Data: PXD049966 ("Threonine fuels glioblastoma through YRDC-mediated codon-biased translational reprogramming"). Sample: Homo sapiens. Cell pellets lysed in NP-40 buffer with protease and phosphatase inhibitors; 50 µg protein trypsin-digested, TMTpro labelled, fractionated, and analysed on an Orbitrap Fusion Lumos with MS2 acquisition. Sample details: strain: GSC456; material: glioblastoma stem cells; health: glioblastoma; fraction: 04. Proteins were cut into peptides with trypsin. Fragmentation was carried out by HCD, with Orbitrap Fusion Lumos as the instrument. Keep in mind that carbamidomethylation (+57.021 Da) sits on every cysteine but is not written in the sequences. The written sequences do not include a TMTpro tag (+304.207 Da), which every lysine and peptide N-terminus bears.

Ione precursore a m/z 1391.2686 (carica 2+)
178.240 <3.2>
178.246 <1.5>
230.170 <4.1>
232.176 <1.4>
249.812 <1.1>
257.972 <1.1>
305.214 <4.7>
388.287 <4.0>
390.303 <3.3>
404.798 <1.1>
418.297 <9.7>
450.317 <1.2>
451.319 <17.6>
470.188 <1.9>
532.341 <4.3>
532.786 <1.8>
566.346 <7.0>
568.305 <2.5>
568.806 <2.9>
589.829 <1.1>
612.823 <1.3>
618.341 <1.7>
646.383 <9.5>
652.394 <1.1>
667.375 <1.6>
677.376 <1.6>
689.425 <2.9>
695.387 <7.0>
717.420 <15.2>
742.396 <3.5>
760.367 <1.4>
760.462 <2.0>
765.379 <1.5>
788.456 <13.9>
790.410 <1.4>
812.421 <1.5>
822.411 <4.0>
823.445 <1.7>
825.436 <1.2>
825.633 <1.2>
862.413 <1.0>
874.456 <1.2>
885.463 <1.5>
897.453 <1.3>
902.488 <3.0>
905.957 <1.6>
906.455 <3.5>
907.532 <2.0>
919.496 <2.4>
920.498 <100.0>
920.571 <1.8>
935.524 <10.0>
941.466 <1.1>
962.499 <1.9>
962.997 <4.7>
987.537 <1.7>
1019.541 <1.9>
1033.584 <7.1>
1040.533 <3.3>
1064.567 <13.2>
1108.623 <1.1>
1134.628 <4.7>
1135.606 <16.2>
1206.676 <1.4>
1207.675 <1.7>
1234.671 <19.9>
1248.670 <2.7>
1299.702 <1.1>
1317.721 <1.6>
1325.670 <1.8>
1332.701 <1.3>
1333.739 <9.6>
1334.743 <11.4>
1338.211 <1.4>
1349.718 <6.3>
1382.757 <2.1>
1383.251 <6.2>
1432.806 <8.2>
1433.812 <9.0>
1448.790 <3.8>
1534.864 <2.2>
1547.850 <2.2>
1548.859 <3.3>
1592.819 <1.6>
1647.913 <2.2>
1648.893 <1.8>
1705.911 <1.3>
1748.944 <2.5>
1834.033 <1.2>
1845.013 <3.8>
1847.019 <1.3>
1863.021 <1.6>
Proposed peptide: INNAAFEAVVVTNTIPQEDK
Certainty: confident
Monoisotopic mass: 2780.5206 Da
Cleavages seen: 19 of 19
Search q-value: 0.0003
Precursor neutral mass: 2780.523 Da
Explained peaks:
305.214: whole tag
390.303: a1
418.297: b1
451.319: y1
470.188: int PQED
532.341: b2
566.346: y2
646.383: b3
677.376: y3-H2O
689.425: a4
695.387: y3
717.420: b4
760.462: a5
788.456: b5
823.445: y4
902.488: y5-H2O
907.532: a6
920.498: y5
935.524: b6
1033.584: y6
1064.567: b7
1134.628: y7
1135.606: b8
1206.676: a9
1207.675: a9 M+1
1234.671: b9
1248.670: y8
1332.701: y9-NH3
1333.739: b10
1334.743: b10 M+1
1349.718: y9
1382.757: prec-NH3^2
1383.251: prec-NH3^2 M+1
1432.806: b11
1433.812: b11 M+1
1448.790: y10
1547.850: y11
1548.859: y11 M+1
1748.944: b14
1845.013: b15-NH3
1847.019: y14